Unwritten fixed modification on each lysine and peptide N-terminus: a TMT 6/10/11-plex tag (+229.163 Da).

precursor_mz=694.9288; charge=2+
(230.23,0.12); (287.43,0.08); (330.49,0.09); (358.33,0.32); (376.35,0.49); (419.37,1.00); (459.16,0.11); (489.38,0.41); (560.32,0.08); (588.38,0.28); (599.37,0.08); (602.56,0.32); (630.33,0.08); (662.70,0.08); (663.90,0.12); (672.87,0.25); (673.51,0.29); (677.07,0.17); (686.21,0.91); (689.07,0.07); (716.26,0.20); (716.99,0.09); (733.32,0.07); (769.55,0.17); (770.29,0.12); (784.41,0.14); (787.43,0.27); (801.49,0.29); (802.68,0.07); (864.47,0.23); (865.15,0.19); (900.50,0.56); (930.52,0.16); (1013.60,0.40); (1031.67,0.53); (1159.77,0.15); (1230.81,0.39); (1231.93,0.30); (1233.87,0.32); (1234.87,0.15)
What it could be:
* QTEQALLK, probability 99%
Mods: only the fixed ones
Formula: C56[13C]8H111N13[15N]2O18
Calculated mass: 1387.8441 Da
Intensity explained: 56%
Precursor neutral mass: 1387.843 Da
Ions assigned: 358.33 = b1 or y1-H2O, 376.35 = y1, 459.16 = b2, 489.38 = y2, 560.32 = a3, 588.38 = b3, 602.56 = y3, 673.51 = y4, 686.21 = p-H2O 2+, 716.26 = b4, 787.43 = b5, 801.49 = y5, 802.68 = y5 13C, 900.50 = b6, 930.52 = y6, 1013.60 = b7, 1031.67 = y7

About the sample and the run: Enzymatic digestion was performed using trypsin. Setup: Orbitrap Fusion Lumos, CID. Fragment tolerance: 0.5 m/z.